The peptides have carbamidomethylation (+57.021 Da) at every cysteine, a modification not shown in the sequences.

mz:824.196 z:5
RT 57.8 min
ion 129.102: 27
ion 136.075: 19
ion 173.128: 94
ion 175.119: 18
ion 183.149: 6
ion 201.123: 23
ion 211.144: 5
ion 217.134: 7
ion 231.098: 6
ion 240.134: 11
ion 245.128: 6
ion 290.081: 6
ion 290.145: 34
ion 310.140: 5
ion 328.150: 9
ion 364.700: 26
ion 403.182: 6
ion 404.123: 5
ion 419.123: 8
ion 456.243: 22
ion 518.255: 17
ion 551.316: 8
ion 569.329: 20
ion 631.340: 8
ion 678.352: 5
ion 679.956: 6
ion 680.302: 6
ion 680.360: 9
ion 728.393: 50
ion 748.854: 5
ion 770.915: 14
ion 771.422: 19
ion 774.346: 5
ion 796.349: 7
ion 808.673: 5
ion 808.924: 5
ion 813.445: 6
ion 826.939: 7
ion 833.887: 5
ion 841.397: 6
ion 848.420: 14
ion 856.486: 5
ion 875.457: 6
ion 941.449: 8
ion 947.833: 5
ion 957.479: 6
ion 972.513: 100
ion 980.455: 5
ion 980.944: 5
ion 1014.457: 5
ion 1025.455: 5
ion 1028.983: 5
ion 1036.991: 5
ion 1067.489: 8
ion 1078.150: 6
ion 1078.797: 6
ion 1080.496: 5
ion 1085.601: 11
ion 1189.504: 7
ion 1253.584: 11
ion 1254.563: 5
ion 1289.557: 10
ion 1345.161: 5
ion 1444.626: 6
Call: SIDSVEDHLAWSKDINAYNCEEPTEKLPFPIIDDR
Estimated probability: 0.90
Modifications: only the fixed ones | Explained intensity: 72% | Source protein: Peroxiredoxin-6 (PRDX6, P30041) | Measured neutral mass: 4115.944 Da
Marked peaks:
immonium Y: 136.075
a2: 173.128
y1: 175.119
int(LP-CO): 183.149
b2: 201.123
int(LP): 211.144
int(PF-CO): 217.134
int(TE): 231.098
int(PF): 245.128
int(CE): 290.081
y2: 290.145
int(EPT-H2O): 310.140
int(EPT): 328.150
y6++: 364.700
b4: 403.182
int(NCE): 404.123
int(CEE): 419.123
int(PTEK): 456.243
y4: 518.255
int(PTEKL): 569.329
y5: 631.340
y6: 728.393
y13++: 770.915
y13++ M+1: 771.422
y7: 875.457
b17++: 941.449
y8: 972.513
y17++: 1036.991
b10: 1067.489
y9: 1085.601
b11: 1253.584

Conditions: Organism(s): Homo sapiens. Conditions of this sample: clinical group: histologically normal; time: fetal; material: testis; extract: basic reversed-phase peptide fractionation; method: basic reversed-phase fractionation, LTQ Orbitrap Elite; fraction: 07. Which fragmentation method? HCD.